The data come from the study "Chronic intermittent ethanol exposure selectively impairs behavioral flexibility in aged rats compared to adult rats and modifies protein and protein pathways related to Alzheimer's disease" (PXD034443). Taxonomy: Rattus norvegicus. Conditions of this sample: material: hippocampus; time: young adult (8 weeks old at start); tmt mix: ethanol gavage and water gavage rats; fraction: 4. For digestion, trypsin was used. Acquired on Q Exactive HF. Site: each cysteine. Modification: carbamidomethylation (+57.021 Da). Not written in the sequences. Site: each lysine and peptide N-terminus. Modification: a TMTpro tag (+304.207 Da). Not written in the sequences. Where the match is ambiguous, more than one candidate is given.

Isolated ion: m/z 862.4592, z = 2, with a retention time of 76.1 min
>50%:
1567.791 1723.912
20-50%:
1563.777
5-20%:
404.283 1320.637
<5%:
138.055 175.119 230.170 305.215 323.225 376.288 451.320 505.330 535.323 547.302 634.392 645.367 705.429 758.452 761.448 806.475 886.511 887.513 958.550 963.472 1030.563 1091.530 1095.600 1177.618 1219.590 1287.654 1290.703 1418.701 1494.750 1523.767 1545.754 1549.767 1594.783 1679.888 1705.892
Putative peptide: VTQQTWEIMQR
Confidence: 0.99
Modifications: only the fixed ones
Precursor mass error: -0.5 ppm
Neutral mass: 1722.904 Da
Residues whose order the peaks leave open: T5-E7, M9-Q10
Matched peaks: 175.119 (y1) | 305.215 (cleaved tag) | 376.288 (a1) | 404.283 (b1) | 505.330 (b2) | 547.302 (y4) | 761.448 (b4) | 963.472 (y7) | 1030.563 (b6-H2O) | 1091.530 (y8) | 1177.618 (b7) | 1219.590 (y9) | 1290.703 (b8) | 1320.637 (y10) | 1723.912 (precursor)